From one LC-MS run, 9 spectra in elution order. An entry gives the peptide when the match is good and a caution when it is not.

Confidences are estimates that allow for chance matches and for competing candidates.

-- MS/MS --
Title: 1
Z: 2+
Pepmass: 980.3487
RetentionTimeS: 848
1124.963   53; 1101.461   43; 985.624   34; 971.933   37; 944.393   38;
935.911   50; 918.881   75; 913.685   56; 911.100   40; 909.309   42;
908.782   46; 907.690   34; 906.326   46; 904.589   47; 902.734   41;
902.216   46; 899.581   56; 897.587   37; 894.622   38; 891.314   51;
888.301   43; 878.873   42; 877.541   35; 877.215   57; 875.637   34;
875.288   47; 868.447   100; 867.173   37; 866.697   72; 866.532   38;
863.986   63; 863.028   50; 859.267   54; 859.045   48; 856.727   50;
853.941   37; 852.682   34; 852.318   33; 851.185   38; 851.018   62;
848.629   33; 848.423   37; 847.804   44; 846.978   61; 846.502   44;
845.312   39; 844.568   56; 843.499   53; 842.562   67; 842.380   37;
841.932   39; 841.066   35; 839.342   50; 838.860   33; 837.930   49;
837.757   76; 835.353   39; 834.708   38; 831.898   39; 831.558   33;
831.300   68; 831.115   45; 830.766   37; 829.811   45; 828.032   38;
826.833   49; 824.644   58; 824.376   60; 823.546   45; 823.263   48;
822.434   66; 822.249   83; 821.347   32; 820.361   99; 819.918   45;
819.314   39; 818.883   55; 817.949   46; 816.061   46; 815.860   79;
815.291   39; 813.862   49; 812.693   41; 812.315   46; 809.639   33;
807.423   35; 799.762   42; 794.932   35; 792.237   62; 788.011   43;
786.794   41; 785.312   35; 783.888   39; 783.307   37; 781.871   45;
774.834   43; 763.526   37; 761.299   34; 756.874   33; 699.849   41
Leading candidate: no peptide assigned

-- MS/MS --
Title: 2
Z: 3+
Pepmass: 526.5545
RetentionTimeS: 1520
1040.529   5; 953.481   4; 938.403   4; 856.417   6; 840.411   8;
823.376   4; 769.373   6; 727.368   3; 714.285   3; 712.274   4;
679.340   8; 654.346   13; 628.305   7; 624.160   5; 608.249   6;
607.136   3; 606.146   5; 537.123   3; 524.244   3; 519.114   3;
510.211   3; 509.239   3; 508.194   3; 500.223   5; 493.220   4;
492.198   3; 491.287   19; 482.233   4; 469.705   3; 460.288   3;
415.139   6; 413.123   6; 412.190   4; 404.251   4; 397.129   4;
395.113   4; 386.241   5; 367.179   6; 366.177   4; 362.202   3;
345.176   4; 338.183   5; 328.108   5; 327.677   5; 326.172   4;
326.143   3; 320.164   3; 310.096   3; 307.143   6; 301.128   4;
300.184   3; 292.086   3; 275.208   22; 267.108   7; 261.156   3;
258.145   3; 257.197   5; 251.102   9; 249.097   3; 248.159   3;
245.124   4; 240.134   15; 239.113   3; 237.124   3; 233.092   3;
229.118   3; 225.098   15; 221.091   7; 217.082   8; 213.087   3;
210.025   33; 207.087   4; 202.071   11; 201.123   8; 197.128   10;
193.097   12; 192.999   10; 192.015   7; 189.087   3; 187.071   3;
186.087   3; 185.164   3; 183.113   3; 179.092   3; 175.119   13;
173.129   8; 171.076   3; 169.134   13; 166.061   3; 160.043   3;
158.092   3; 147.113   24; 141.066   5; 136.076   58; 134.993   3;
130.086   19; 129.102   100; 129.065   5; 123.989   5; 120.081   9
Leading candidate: not identified

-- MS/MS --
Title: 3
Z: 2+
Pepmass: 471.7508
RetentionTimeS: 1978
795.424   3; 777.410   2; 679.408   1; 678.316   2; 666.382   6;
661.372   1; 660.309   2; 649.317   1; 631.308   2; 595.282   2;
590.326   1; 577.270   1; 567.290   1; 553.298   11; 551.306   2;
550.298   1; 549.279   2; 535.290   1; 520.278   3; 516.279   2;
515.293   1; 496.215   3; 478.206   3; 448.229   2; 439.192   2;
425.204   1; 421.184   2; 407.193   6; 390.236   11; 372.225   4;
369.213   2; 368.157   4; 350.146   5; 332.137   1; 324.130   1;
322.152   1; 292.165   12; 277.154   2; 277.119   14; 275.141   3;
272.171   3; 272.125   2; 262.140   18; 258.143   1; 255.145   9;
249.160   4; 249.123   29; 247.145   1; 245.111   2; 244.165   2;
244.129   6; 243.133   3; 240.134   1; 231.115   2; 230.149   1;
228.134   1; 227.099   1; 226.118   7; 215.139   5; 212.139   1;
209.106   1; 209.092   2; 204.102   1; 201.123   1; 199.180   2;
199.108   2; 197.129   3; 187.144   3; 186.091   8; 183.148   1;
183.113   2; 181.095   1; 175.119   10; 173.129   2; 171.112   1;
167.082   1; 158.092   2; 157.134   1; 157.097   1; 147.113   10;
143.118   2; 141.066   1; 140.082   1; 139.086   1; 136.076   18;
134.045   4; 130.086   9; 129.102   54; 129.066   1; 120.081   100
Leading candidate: FEIYKDK [0.95]
Modified residues: none | Elemental formula: C45H67N9O13 | Bonds covered: 6 of 6 | Organism: Treponema denticola | Residues the ladder does not order: none
Explained peaks: 120.081 immonium F; 129.102 y1-18; 249.123 a2; 262.140 y2; 136.076 immonium Y; 277.119 b2; 292.165 int(YK); 553.298 y4; 390.236 y3; 147.113 y1; 130.086 y1-17; 666.382 y5; 244.129 y2-18; 407.193 int(YKD); 215.139 int(EI-28); 372.225 y3-18; 795.424 y6; 520.278 int(IYKD); 243.133 int(EI); 277.154 y4^2; 777.410 y6-18; 245.111 y2-17; 535.290 y4-18

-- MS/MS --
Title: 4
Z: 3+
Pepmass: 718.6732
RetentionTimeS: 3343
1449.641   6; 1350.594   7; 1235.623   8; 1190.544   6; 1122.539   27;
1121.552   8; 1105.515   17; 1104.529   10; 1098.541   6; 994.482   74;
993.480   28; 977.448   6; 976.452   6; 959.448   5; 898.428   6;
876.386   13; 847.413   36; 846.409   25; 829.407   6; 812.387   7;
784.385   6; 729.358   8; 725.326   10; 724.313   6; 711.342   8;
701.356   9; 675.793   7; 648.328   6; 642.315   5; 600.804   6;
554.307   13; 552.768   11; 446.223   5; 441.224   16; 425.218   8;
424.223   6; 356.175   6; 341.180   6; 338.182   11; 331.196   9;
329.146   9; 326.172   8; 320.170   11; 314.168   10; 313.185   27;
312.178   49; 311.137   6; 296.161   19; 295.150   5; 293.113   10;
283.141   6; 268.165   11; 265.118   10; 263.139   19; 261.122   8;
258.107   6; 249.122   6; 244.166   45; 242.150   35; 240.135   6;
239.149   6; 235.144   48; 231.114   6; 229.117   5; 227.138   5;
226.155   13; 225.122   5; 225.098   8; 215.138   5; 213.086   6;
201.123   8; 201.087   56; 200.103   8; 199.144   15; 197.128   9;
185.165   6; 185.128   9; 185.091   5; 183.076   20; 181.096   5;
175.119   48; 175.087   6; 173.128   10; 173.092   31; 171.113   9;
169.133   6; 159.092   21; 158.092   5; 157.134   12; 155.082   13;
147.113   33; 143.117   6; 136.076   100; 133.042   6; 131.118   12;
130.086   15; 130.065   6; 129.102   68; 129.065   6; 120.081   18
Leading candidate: no confident match

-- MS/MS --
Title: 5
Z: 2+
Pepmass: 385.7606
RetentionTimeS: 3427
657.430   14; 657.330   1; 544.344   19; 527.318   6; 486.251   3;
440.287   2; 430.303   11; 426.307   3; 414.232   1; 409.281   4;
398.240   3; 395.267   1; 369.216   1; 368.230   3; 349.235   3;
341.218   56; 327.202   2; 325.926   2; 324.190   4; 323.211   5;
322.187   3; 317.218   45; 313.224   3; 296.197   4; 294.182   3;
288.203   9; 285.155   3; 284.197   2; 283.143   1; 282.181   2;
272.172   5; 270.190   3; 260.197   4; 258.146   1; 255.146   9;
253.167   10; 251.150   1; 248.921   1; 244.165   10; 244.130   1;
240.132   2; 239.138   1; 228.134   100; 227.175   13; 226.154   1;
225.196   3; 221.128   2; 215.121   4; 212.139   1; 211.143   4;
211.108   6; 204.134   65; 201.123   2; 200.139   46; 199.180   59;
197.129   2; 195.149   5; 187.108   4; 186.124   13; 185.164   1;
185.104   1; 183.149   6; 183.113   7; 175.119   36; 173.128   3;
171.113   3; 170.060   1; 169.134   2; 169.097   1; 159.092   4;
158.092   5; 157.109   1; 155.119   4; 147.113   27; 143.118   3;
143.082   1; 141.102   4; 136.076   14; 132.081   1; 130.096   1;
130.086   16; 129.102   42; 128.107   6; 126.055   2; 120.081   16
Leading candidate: ILNLIGK [0.95]
Modified residues: none | Elemental formula: C36H67N9O9 | Bonds covered: 6 of 6 | Organism: Treponema denticola | Residues the ladder does not order: none
Explained peaks: 228.134 int(LN); 204.134 y2; 199.180 a2; 341.218 b3; 200.139 int(LN-28); 317.218 y3; 129.102 y1-18; 147.113 y1; 544.344 y5; 130.086 y1-17; 657.430 y6; 186.124 y2-18; 227.175 b2; 430.303 y4; 527.318 y5-17; 323.211 b3-18; 187.108 y2-17; 324.190 b3-17; 143.118 int(IG-28); 313.224 a3; 398.240 int(NLIG); 171.113 int(IG); 284.197 int(LIG)

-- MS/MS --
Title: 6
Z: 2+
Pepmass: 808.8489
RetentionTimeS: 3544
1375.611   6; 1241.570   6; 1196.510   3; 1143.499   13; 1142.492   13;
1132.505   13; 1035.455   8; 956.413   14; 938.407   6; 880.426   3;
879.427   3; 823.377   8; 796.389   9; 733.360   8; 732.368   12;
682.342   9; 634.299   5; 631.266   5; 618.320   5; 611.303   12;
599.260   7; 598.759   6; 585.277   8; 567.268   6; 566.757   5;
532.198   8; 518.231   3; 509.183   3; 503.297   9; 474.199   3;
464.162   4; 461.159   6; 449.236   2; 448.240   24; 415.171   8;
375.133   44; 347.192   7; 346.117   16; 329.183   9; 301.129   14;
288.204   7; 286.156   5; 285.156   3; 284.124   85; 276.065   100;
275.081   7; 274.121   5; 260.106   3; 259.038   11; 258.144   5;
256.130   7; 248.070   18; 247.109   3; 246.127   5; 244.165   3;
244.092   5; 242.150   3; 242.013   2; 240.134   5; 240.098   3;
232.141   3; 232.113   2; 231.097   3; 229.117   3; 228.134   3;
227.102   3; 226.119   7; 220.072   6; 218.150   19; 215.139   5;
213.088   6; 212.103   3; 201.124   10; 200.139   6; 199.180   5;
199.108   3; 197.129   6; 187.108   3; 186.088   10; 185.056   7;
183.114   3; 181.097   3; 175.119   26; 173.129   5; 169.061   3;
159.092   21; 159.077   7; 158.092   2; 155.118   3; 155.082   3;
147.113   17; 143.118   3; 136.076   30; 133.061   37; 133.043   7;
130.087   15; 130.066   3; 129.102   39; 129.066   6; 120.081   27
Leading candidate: unknown

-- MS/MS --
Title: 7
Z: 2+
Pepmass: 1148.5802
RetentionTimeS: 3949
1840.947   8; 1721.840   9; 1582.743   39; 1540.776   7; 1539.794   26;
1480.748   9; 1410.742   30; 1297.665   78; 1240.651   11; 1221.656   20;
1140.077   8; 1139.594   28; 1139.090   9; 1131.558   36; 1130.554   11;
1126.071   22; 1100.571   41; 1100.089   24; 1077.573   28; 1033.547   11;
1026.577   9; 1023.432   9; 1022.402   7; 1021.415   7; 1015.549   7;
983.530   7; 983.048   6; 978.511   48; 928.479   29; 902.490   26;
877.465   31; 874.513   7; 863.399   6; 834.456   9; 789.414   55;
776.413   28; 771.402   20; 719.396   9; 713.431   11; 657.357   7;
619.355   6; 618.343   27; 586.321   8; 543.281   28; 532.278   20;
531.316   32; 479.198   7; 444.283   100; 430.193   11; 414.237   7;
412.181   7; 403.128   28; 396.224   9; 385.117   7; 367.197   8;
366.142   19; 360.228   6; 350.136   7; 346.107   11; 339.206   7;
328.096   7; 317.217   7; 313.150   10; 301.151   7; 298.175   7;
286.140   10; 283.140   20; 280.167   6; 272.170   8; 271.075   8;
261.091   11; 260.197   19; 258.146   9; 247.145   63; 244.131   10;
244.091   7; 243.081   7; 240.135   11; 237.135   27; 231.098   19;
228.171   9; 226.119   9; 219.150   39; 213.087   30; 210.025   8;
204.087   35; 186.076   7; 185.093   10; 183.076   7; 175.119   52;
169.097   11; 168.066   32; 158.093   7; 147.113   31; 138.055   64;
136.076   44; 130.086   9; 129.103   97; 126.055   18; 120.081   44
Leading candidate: none found

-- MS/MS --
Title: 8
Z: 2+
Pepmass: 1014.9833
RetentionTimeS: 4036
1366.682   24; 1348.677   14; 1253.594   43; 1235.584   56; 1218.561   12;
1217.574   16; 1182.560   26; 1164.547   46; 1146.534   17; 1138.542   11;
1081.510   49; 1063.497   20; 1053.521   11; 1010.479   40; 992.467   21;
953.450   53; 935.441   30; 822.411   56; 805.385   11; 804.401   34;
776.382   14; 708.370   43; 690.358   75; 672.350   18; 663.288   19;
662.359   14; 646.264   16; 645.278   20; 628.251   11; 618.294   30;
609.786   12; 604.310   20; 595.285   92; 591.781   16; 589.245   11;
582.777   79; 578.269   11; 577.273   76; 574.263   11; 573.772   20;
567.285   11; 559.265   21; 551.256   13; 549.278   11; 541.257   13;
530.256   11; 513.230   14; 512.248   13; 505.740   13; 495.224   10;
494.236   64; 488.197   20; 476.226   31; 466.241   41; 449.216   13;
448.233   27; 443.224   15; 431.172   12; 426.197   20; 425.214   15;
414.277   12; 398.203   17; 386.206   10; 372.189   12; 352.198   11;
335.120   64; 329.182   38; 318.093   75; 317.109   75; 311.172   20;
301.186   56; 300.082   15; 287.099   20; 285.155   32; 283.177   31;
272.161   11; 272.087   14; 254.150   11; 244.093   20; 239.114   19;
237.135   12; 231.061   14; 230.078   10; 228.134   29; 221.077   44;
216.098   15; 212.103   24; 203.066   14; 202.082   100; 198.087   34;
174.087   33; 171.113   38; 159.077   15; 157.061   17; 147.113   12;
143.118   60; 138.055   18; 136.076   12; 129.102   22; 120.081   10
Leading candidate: no confident match

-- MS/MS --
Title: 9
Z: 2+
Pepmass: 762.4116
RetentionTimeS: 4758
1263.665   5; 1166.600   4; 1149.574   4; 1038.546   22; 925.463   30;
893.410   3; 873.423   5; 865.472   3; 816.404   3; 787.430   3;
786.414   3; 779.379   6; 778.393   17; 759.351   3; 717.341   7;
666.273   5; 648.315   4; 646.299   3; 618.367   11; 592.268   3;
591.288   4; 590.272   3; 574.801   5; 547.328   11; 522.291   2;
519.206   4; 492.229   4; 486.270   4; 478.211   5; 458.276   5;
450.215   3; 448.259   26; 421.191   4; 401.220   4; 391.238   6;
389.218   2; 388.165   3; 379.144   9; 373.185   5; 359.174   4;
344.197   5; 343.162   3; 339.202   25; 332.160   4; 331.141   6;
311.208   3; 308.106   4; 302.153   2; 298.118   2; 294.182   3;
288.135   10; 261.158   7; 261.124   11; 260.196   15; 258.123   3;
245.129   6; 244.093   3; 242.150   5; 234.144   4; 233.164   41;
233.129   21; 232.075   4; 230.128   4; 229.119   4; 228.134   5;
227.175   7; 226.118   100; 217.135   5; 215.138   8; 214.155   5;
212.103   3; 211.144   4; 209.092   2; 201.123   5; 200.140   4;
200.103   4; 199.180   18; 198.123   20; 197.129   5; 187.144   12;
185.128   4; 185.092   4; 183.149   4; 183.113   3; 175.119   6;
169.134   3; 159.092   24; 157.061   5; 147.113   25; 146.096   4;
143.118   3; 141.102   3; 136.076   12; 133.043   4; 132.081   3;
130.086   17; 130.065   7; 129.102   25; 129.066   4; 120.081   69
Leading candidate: unidentified

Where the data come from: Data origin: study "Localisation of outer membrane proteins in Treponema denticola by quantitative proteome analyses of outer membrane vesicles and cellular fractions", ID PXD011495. Sample source (organism): Treponema denticola ATCC 35405. The digestion used trypsin. Instrument | Q Exactive.